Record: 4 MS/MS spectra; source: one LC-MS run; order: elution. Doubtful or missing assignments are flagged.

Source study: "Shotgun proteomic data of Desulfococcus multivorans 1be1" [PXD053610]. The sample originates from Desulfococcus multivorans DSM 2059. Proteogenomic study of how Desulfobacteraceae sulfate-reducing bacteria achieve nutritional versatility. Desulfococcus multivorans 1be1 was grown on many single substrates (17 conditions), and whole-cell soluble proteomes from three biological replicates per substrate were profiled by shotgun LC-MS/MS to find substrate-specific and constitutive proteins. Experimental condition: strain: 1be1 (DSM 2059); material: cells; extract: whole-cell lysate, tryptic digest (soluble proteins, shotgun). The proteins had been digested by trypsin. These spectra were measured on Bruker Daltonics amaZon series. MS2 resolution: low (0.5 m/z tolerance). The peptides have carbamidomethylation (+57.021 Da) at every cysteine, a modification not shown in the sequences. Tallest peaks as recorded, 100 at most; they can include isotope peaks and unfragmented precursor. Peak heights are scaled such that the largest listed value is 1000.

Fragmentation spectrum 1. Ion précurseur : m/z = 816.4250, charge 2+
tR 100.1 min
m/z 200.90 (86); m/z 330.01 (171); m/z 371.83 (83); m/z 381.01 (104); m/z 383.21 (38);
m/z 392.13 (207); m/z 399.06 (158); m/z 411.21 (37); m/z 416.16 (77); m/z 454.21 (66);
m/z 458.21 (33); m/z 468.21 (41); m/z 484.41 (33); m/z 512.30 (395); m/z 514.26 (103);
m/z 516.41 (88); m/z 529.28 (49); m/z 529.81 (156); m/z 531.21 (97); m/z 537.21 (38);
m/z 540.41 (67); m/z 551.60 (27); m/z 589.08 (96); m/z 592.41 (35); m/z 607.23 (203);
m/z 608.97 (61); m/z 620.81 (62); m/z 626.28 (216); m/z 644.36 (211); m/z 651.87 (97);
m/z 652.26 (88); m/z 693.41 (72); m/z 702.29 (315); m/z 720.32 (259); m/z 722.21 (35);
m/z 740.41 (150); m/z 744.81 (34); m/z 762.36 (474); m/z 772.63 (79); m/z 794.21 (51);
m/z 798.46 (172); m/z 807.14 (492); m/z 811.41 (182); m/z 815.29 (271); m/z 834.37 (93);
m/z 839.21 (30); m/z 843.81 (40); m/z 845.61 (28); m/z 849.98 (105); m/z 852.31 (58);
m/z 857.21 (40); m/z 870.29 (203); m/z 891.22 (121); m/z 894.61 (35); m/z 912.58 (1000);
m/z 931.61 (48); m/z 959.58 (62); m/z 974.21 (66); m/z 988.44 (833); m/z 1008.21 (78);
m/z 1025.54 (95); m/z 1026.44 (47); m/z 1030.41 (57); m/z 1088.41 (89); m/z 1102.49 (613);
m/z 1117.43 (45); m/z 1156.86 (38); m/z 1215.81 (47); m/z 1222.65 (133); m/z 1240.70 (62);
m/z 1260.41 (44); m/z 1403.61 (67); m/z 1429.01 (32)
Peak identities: 330.01 b3-H2O, 458.21 b4-H2O, 589.08 b5-H2O, 607.23 b5, 702.29 b6-H2O, 720.32 b6, 798.46 y9-NH3, 807.14 prec-H2O 2+, 870.29 b8-H2O, 912.58 y10, 959.58 b9, 1025.54 y11, 1026.44 y11 isotope, 1030.41 b10, 1260.41 b12
Candidate: EFAQMIPAAATEGPAK
Probability: 45%

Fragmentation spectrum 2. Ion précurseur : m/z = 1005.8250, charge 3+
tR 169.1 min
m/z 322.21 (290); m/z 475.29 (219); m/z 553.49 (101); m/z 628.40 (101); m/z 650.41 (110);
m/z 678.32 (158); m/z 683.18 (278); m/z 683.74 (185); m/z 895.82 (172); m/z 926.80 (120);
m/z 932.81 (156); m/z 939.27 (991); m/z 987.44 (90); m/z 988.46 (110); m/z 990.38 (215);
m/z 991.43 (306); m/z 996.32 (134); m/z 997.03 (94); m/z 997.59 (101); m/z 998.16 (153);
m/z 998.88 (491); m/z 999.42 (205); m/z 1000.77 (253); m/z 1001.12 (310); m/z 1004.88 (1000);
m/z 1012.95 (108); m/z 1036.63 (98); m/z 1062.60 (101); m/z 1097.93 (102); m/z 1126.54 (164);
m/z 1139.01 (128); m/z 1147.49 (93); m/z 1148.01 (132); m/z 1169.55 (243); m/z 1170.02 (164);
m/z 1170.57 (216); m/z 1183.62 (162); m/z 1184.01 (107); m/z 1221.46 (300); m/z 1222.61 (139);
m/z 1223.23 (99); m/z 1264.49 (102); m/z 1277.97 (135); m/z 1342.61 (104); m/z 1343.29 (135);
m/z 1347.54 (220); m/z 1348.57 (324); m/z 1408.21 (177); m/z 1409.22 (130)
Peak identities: 322.21 y2, 475.29 y7 2+, 678.32 y5, 939.27 y22 3+, 990.38 y16 2+, 1036.63 b8, 1148.01 y18 2+, 1169.55 b19 2+, 1221.46 y19 2+, 1277.97 y20 2+, 1347.54 b22 2+ or y11-NH3
Candidate: SNPYIFWKEEEVEGGWDRDINEFR
Probability: 90%

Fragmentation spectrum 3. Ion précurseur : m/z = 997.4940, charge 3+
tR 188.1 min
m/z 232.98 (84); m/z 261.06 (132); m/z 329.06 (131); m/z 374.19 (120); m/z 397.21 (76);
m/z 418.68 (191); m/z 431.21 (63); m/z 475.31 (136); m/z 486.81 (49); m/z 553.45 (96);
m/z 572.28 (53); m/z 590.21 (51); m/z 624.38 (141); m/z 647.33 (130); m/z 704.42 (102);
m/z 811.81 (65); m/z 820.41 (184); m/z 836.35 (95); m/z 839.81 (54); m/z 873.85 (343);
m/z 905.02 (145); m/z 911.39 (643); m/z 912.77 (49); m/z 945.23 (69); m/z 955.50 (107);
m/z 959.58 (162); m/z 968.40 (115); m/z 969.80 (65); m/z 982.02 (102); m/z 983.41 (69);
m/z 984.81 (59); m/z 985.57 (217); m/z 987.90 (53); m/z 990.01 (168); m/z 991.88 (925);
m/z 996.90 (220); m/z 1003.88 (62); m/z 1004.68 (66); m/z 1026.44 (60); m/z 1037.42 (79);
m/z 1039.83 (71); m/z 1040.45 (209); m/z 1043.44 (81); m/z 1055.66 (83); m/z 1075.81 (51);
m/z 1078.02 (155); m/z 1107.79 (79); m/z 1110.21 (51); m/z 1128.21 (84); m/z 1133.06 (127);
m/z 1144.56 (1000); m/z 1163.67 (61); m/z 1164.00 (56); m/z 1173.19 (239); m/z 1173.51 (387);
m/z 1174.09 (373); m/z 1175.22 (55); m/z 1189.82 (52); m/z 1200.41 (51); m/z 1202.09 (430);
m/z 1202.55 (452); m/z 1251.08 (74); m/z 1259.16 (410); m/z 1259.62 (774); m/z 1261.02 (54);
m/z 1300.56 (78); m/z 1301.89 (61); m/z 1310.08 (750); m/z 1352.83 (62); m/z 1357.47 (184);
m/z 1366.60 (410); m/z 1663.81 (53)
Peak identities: 261.06 b2, 374.19 b3, 418.68 y8 2+, 475.31 b4, 553.45 y5, 572.28 b5-NH3, 624.38 y6, 820.41 y15 2+, 836.35 y8, 991.88 prec-H2O 3+, 1003.88 y18 2+, 1039.83 y19 2+, 1078.02 b20 2+, 1144.56 y21 2+, 1164.00 y22-H2O 2+, 1173.51 y22 2+
Candidate: IFITNGGPLAGFYSVLCQTDPDASPGHR
Probability: 90%

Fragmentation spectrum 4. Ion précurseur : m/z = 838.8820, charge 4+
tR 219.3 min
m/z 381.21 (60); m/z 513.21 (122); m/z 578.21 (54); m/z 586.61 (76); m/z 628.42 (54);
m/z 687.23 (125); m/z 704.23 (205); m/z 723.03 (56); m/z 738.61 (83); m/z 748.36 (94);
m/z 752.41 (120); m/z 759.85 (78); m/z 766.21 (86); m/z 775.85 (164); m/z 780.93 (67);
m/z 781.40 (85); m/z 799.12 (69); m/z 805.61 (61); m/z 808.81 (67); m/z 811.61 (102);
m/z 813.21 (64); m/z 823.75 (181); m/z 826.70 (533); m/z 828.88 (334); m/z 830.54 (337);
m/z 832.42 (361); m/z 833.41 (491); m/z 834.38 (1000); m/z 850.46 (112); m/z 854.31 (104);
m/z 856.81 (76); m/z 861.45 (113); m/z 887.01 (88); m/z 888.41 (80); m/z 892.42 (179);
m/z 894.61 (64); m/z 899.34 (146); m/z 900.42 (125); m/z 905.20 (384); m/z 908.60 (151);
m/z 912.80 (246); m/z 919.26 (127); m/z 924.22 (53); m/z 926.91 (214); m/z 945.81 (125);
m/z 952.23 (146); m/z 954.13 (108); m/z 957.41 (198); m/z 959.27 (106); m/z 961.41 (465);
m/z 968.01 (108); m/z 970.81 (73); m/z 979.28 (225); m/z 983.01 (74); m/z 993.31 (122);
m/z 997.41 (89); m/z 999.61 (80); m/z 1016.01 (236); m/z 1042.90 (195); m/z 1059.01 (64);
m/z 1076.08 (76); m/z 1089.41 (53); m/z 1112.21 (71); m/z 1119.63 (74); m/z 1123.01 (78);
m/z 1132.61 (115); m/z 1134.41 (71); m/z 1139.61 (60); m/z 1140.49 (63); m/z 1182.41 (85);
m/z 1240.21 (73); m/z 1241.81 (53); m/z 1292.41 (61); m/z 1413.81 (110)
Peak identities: -
Candidate: unassigned